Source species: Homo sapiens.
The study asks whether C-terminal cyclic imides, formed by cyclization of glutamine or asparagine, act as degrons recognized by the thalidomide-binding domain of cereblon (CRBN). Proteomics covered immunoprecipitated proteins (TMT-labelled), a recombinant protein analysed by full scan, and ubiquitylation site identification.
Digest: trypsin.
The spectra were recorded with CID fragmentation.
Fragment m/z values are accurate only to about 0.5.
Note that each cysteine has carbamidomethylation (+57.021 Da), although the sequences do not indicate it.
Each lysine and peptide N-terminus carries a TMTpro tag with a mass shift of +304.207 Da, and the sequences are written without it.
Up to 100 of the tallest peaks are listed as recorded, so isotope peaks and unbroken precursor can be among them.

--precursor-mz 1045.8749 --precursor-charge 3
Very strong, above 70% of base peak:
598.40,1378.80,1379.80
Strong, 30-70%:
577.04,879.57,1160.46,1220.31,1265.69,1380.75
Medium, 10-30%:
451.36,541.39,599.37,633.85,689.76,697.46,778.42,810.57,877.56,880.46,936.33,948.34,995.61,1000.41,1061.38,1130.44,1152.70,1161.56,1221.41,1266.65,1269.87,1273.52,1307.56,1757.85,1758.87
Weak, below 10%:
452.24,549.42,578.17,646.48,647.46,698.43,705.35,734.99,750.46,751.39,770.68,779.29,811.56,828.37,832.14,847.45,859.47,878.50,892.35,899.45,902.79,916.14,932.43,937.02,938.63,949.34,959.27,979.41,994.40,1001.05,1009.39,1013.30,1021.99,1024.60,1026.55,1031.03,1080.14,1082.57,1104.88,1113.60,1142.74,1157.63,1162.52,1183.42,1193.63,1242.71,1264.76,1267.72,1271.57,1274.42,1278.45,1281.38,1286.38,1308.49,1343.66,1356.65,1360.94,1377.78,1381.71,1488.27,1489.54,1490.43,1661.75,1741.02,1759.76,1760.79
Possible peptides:
  VADGMVFGALLPCEECSGQLVFK (99%)
Mods: only the fixed ones
Elemental formula: C127[13C]14H225N29[15N]4O40S3
Mass error: -2.3 ppm
Taxon: Homo sapiens
Stretches of unproven order: V1-D3, G4-M5, G8-A9, P12-E15
Marked peaks:
  451.36 y1
  598.40 y2
  697.46 y3
  810.57 y4
  938.63 y5
  995.61 y6
  1082.57 y7
  1242.71 y8
  1757.85 y12
  879.57 y12++
  936.33 y13++
  1130.44 y17++
  1273.52 y20++
  778.42 b5
  877.56 b6
  1024.60 b7
  1152.70 b9
  577.04 b9++
  1265.69 b10
  1378.80 b11
  689.76 b11++
  1220.31 b20++
  1269.87 b21++
  859.47 b6-H2O
  750.46 a5
  452.24 y1 iso1
  599.37 y2 iso1
  698.43 y3 iso1
  779.29 b5 iso1
  811.56 y4 iso1
  878.50 b6 iso1
  1266.65 b10 iso1
  1379.80 b11 iso1